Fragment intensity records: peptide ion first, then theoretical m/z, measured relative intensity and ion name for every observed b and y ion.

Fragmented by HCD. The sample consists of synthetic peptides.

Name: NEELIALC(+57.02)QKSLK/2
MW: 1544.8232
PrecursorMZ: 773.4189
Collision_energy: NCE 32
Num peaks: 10
147.11 26 y1
244.09 70 b2
373.14 94 b3
486.22 56 b4
530.81 20 y9(2+)
763.41 23 y6
876.50 34 y7
947.53 100 y8
1060.62 61 y9
1173.70 42 y10

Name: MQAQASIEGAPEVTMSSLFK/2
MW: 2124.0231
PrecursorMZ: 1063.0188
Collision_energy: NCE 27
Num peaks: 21
147.11 4 y1
260.11 20 b2
331.14 7 b3
459.20 12 b4
530.24 15 b5
581.33 4 y5
617.27 7 b6
730.36 6 b7
813.42 16 y7
859.40 6 b8
897.95 7 y17(2+)
916.42 4 b9
933.47 7 y18(2+)
987.46 15 b10
1138.58 100 y10
1209.62 16 y11
1266.64 63 y12
1395.68 65 y13
1508.77 22 y14
1595.80 27 y15
1666.84 15 y16

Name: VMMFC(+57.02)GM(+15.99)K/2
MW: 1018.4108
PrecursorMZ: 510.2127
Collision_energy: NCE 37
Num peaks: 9
147.11 97 y1
231.12 100 b2
294.15 15 y2
351.17 58 y3
362.16 19 b3
511.20 69 y4
658.27 61 y5
789.31 58 y6
920.35 21 y7

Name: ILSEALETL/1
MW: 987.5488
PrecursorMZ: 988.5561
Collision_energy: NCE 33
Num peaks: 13
132.10 6 y1
227.18 36 b2
233.15 20 y2
314.21 16 b3
362.19 5 y3
443.25 15 b4
475.28 2 y4
514.29 100 b5
546.31 2 y5
627.37 17 b6
756.41 8 b7
762.39 1 y7
857.46 4 b8

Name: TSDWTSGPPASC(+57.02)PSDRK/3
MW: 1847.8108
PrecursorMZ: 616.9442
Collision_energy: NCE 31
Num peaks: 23
147.11 23 y1
189.09 25 b2
301.67 7 y5(2+)
303.21 16 y2
304.11 38 b3
490.19 8 b4
509.24 11 y9(2+)
557.77 100 y10(2+)
586.28 61 y11(2+)
591.24 6 b5
602.33 47 y5
629.80 92 y12(2+)
680.32 90 y13(2+)
762.36 11 y6
773.36 34 y14(2+)
830.87 36 y15(2+)
849.39 23 y7
874.39 8 y16(2+)
920.43 8 y8
1017.48 37 y9
1114.53 6 y10
1171.55 7 y11
1258.58 6 y12

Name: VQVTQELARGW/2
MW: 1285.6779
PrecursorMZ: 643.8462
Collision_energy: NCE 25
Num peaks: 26
205.10 3 y1
228.13 100 b2
262.12 6 y2
301.67 1 y5(2+)
327.20 22 b3
418.22 7 y3
428.25 5 b4
430.22 1 y7(2+)
480.75 1 y8(2+)
489.26 9 y4
513.29 3 b9(2+)
530.28 2 y9(2+)
541.80 2 b10(2+)
556.31 1 b5
594.31 3 y10(2+)
602.34 6 y5
685.35 1 b6
731.38 6 y6
798.44 1 b7
859.44 6 y7
869.47 1 b8
960.49 19 y8
1025.57 2 b9
1059.56 23 y9
1082.60 1 b10
1187.62 1 y10

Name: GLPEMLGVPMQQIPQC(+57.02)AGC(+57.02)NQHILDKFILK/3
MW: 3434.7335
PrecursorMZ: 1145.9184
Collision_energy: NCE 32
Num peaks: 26
147.11 10 y1
171.11 7 b2
260.20 15 y2
268.17 12 b3
373.28 12 y3
397.21 28 b4
520.35 33 y4
528.25 100 b5
641.33 36 b6
648.44 44 y5
698.35 37 b7
763.47 16 y6
797.42 43 b8
876.56 27 y7
908.96 6 y15(2+)
989.64 10 y8
1021.52 73 y17(2+)
1078.06 9 y18(2+)
1126.70 13 y9
1142.09 6 y19(2+)
1280.60 10 b23(2+)
1320.17 73 y22(2+)
1398.21 10 y24(2+)
1454.75 6 y25(2+)
1585.85 12 y13
1656.89 7 y14

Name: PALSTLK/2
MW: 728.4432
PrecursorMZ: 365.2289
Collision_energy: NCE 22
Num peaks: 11
147.11 22 y1
169.10 40 b2
260.20 5 y2
282.18 10 b3
361.24 4 y3
369.21 3 b4
448.28 18 y4
470.26 7 b5
561.36 79 y5
583.34 3 b6
632.40 100 y6

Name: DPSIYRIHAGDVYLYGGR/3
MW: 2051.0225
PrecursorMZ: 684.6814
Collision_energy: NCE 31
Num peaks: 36
175.12 15 y1
213.09 29 b2
232.14 3 y2
289.16 27 y3
300.12 39 b3
364.69 2 y6(2+)
366.69 5 b6(2+)
413.20 4 b4
452.23 79 y4
491.76 36 b8(2+)
527.28 19 b9(2+)
555.79 81 b10(2+)
565.31 75 y5
576.27 2 b5
604.30 23 y11(2+)
613.30 78 b11(2+)
660.84 3 y12(2+)
662.84 32 b12(2+)
728.37 96 y6
732.37 9 b6
738.89 13 y13(2+)
744.37 17 b13(2+)
800.91 6 b14(2+)
820.42 100 y14(2+)
827.44 40 y7
845.45 19 b7
876.96 45 y15(2+)
920.48 93 y16(2+)
942.47 12 y8
969.01 3 y17(2+)
982.51 8 b8
999.49 43 y9
1070.53 35 y10
1110.57 3 b10
1207.59 3 y11
1225.60 2 b11

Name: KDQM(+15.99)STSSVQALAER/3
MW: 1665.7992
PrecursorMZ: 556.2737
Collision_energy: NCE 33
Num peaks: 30
175.12 41 y1
244.13 3 b2
244.65 5 y4(2+)
260.12 3 b4(2+)
280.16 1 y5(2+)
303.63 1 b5(2+)
304.16 14 y2
344.19 3 y6(2+)
354.16 5 b6(2+)
372.19 4 b3
375.20 54 y3
393.73 1 y7(2+)
397.67 1 b7(2+)
488.28 59 y4
490.72 1 b9(2+)
519.22 7 b4
554.75 2 b10(2+)
559.32 100 y5
590.27 4 b11(2+)
606.26 5 b5
687.38 83 y6
707.30 10 b6
786.45 6 y7
794.33 6 b7
873.48 4 y8
881.37 18 b8
960.51 3 y9
980.44 7 b9
1108.49 1 b10
1179.53 1 b11

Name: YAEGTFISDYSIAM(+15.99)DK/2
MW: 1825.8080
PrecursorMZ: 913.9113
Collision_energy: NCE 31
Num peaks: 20
147.11 2 y1
235.11 55 b2
262.14 14 y2
364.15 13 b3
409.18 24 y3
421.17 7 b4
480.21 56 y4
522.22 7 b5
593.30 15 y5
669.29 6 b6
680.33 25 y6
782.37 3 b7
843.39 27 y7
958.42 22 y8
1045.45 100 y9
1158.53 49 y10
1305.60 35 y11
1406.65 8 y12
1463.67 14 y13
1592.71 3 y14

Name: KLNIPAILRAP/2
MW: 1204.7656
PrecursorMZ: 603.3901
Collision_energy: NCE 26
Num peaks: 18
116.07 7 y1
187.11 1 y2
242.19 6 b2
343.21 2 y3
356.23 5 b3
369.24 3 y7(2+)
456.29 3 y4
469.31 35 b4
510.34 5 b9(2+)
545.86 6 b10(2+)
566.37 2 b5
569.38 1 y5
640.41 5 y6
737.47 100 y7
750.49 1 b7
850.55 7 y8
964.59 20 y9
1077.68 10 y10

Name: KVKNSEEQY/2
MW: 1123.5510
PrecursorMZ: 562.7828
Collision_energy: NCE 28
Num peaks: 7
182.08 86 y1
310.14 38 y2
408.22 28 b7(2+)
472.25 100 b8(2+)
815.43 68 b7
897.39 55 y7
943.48 47 b8

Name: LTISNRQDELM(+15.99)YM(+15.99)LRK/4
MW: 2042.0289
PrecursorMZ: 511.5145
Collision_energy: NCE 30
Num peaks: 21
147.11 11 y1
215.14 55 b2
282.17 2 y4(2+)
303.21 2 y2
363.70 7 y5(2+)
416.30 11 y3
437.22 9 y6(2+)
464.75 3 b8(2+)
493.76 13 y7(2+)
529.27 3 b9(2+)
558.28 12 y8(2+)
563.33 13 y4
572.61 51 y13(3+)
610.31 100 y14(3+)
643.99 69 y15(3+)
685.40 6 b6
726.40 32 y5
814.90 4 y12(2+)
858.41 65 y13(2+)
873.43 13 y6
1057.53 3 b9